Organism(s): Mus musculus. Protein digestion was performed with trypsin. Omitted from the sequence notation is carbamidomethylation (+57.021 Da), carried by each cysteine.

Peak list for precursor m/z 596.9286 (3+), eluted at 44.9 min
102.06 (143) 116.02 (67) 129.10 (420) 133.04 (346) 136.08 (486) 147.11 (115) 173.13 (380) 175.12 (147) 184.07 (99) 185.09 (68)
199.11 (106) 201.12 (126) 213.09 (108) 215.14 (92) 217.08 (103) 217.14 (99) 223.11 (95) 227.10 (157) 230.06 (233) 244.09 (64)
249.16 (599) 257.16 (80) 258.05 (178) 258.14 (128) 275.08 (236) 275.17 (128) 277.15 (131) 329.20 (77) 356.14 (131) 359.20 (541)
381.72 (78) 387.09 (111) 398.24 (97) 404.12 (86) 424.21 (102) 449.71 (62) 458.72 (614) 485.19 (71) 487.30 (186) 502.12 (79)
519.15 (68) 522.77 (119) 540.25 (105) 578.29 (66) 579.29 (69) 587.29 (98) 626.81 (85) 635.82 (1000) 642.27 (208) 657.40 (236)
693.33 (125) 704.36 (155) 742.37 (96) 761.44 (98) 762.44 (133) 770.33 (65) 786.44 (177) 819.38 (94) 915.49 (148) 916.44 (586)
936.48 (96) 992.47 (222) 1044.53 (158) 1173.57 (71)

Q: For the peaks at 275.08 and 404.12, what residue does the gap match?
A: Between the peaks lies a gap of 129.04, matching glutamate (E), for which the residue mass is 129.04.

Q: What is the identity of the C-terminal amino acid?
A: R, arginine.

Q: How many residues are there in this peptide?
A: It contains 15 residues.

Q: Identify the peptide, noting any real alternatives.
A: CNEDPEEEEGLKPSR
Estimated confidence: 99%
Alternatives: n/a

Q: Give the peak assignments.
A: {"y11^2": 635.82, "y3": 359.20, "a1": 133.04, "b2": 275.08, "y6": 657.40, "y4": 487.30, "b2-17": 258.05, "y7": 786.44, "y9": 1044.53, "y8": 915.49, "y1": 175.12, "imm(E)": 102.06, "int. PEE": 356.14, "y12^2": 693.33, "y9^2": 522.77, "b3-17": 387.09, "y10^2": 587.29, "b3": 404.12, "y11-18^2": 626.81, "b4-17": 502.12, "y6^2": 329.20, "y10": 1173.57, "int. PEEE": 485.19, "b4": 519.15, "y10-18^2": 578.29}

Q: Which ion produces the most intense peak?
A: m/z 635.82 is y11^2: the last 11 residues (PEEEEGLKPSR), charge 2+.

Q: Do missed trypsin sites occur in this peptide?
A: Zero missed sites.

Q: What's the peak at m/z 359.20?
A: m/z 359.20, ion y3, the last 3 residues (PSR), charge 1+.